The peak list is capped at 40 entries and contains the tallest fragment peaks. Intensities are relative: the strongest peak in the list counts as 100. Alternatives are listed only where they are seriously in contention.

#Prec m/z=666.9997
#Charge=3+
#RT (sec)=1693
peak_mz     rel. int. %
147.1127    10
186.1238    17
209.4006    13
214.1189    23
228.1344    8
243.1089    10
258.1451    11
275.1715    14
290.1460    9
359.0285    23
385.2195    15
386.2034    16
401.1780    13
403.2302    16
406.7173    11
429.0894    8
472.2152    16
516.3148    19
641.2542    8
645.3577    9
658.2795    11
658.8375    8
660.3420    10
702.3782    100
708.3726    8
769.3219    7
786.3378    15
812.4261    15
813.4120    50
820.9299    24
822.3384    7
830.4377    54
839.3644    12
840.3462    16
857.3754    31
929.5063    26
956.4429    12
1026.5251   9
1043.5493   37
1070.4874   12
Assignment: ASNQAGEAGAVNVQGEIQQK
Confidence: 99%
Alternative assignments: -
Modified residues: none
Mass error: +0.3 ppm
Intensity explained: 84%
Bond coverage: 14 of 19
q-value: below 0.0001
Source protein: Fructose-1,6-bisphosphatase class 1 2 (fbp2, P19911)
Position in protein: 57-76
Organism: Cupriavidus necator
Neutral mass: 1997.977 Da
Order not fixed by the main ion series: A1-Q4, G6-E7, A8-G9
Labelled peaks: y1 147.1127 | int. VN-CO 186.1238 | int. VN 214.1189 | int. VQ 228.1344 | int. NQ 243.1089 | y2-NH3 258.1451 | y2 275.1715 | y3-H2O 385.2195 | y3-NH3 386.2034 | b4 401.1780 | y3 403.2302 | y7-H2O++ 406.7173 | b5 472.2152 | y4 516.3148 | b7-NH3 641.2542 | y5 645.3577 | b7 658.2795 | y6 702.3782 | b9 786.3378 | y7-H2O 812.4261 | y7-NH3 813.4120 | y7 830.4377 | b10-H2O 839.3644 | b10-NH3 840.3462 | b10 857.3754 | y8 929.5063 | b11 956.4429 | y9-NH3 1026.5251 | y9 1043.5493 | b12 1070.4874

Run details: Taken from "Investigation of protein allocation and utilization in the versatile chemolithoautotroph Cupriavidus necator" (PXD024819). The sample material stems from Cupriavidus necator H16. Protease used: trypsin. Fragmentation was carried out by HCD, with Q Exactive HF as the instrument.